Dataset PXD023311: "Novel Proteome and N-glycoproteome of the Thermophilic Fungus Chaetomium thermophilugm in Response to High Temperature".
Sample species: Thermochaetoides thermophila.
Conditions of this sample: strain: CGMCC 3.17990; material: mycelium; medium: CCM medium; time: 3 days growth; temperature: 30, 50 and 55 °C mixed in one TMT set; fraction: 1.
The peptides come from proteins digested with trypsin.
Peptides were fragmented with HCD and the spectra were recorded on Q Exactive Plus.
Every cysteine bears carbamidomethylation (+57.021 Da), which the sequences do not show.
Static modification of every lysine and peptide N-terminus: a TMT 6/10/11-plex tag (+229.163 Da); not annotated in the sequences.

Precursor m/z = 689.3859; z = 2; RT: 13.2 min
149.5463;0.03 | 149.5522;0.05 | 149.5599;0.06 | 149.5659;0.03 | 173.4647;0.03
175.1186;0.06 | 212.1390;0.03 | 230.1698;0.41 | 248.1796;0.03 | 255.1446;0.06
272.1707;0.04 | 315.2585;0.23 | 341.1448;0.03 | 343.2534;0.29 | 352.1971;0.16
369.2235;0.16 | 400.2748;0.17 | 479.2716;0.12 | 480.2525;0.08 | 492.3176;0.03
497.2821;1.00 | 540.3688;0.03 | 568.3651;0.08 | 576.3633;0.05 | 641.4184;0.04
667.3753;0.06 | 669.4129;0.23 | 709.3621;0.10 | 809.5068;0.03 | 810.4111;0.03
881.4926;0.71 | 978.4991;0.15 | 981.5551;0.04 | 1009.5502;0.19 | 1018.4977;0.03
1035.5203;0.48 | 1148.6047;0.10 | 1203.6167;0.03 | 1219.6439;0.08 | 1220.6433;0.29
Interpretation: IGPATPDQPPR
Match confidence: 99%
Alternative assignments: -
Mods: only the fixed ones | Molecular formula: C58[13C]4H101N16[15N]O18 | Theoretical neutral mass: 1376.7615 Da | Precursor mass error: -3.1 ppm | Matched intensity: 84% | Bonds covered: 8 of 10 | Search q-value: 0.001 | Source protein: Uncharacterized protein (CTHT_0045800, G0S9G5) | Position in protein: 19-29 | Precursor neutral mass: 1376.757 Da | Residues whose order the peaks leave open: P3-A4, P6-D7
Ions assigned:
175.1186 → y1
230.1698 → intact tag
255.1446 → y2-NH3
272.1707 → y2
315.2585 → a1
341.1448 → internal PDQ
343.2534 → b1
352.1971 → y3-NH3
369.2235 → y3
400.2748 → b2
479.2716 → y4-H2O
480.2525 → y4-NH3
497.2821 → y4
540.3688 → a4
568.3651 → b4
641.4184 → a5
669.4129 → b5
709.3621 → y6
810.4111 → y7
881.4926 → b7
978.4991 → y9
981.5551 → a8
1009.5502 → b8
1018.4977 → y10-NH3
1035.5203 → y10